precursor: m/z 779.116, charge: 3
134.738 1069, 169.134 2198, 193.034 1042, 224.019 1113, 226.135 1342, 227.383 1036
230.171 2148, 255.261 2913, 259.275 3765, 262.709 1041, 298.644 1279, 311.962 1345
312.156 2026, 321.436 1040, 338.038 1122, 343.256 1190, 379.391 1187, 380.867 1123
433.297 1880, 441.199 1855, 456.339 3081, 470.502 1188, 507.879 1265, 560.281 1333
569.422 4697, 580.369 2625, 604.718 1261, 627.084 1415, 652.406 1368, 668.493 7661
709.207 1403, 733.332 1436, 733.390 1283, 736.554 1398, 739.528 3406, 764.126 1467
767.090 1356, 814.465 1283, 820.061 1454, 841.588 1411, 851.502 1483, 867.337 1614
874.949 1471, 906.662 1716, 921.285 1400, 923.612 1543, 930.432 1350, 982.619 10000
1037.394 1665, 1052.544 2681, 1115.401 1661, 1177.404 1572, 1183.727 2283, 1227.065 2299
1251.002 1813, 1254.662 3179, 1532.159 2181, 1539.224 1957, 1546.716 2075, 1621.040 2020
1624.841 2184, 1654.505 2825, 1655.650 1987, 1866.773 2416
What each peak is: 433.30 is y2 | 580.37 is y3 | 814.47 is y5 | 1254.66 is y9 | 343.26 is b1 | 456.34 is b2 | 569.42 is b3 | 668.49 is b4 | 739.53 is b5 | 982.62 is b7 | 874.95 is y14-H2O++ | 312.16 is int DVP | 441.20 is int PVDE | 230.17 is tag ion
Plausible peptides:
1) (+229.16)-LILVAQDVPVDEYAFGK(+229.16) 0.99
Matched intensity: 36% | Bonds covered: 10 of 16 | Measured neutral mass: 2334.326 Da | Stretches of unproven order: Q6-D7, P9-E12, Y13-A14, G16-K17

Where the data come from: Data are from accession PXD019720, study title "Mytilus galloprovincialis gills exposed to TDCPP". The sample was obtained from Mytilus galloprovincialis. Sample conditions: run type: fraction series; material: gills; mixed conditions: control, solvent control (acetone) and TDCPP 10 µg/L at 7 and 28 days; extract: high pH reversed-phase peptide fraction; fraction: fraction 6. The protease used was trypsin. The peptides were measured on LTQ Orbitrap Elite.